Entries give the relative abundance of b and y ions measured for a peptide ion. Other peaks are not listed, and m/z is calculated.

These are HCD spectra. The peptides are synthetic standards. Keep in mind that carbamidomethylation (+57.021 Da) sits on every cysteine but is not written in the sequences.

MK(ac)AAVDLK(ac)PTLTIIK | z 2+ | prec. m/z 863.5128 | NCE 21
- 147.113 (5) y1;
- 260.197 (8) y2;
- 302.153 (60) b2;
- 373.190 (48) b3;
- 444.228 (48) b4;
- 474.329 (10) y4;
- 543.296 (58) b5;
- 658.323 (17) b6;
- 688.460 (1) y6;
- 712.940 (3) y13++;
- 733.918 (1) b13++;
- 771.407 (24) b7;
- 785.513 (96) y7;
- 790.460 (4) b14++;
- 797.993 (9) y14++;
- 941.512 (55) b8;
- 955.619 (49) y8;
- 1068.703 (23) y9;
- 1183.730 (100) y10;
- 1252.697 (5) b11;
- 1282.798 (47) y11;
- 1353.835 (36) y12;
- 1424.872 (61) y13;
- 1579.913 (2) b14

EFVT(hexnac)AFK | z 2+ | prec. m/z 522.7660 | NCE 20
- 147.113 (10) y1;
- 277.118 (66) b2;
- 294.181 (30) y2;
- 365.218 (40) y3;
- 376.187 (10) b3;
- 669.345 (37) y4;
- 768.414 (100) y5

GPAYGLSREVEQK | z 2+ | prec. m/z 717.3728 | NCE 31
- 147.113 (36) y1;
- 155.081 (45) b2;
- 226.119 (70) b3;
- 275.171 (42) y2;
- 389.182 (13) b4;
- 404.214 (15) y3;
- 446.203 (6) b5;
- 466.235 (3) b9++;
- 503.282 (13) y4;
- 515.769 (3) b10++;
- 523.285 (8) y9++;
- 559.287 (8) b6;
- 580.291 (9) b11++;
- 604.817 (42) y10++;
- 632.325 (6) y5;
- 640.336 (10) y11++;
- 644.320 (11) b12++;
- 688.862 (19) y12++;
- 788.426 (9) y6;
- 802.421 (7) b8;
- 875.458 (32) y7;
- 931.463 (16) b9;
- 988.542 (17) y8;
- 1030.532 (35) b10;
- 1045.564 (87) y9;
- 1159.574 (100) b11;
- 1208.627 (36) y10;
- 1279.664 (25) y11;
- 1287.633 (37) b12

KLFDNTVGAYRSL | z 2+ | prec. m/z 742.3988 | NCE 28
- 219.134 (5) y2;
- 242.186 (32) b2;
- 375.235 (11) y3;
- 389.255 (22) b3;
- 504.282 (60) b4;
- 538.298 (21) y4;
- 555.285 (1) b10++;
- 609.336 (12) y5;
- 618.325 (5) b5;
- 633.336 (24) b11++;
- 666.357 (100) y6;
- 676.852 (10) b12++;
- 678.351 (6) y12++;
- 719.372 (11) b6;
- 765.425 (55) y7;
- 818.441 (20) b7;
- 866.473 (38) y8;
- 875.462 (4) b8;
- 946.499 (7) b9;
- 980.516 (74) y9;
- 1095.543 (50) y10;
- 1109.563 (5) b10;
- 1242.611 (89) y11;
- 1355.695 (29) y12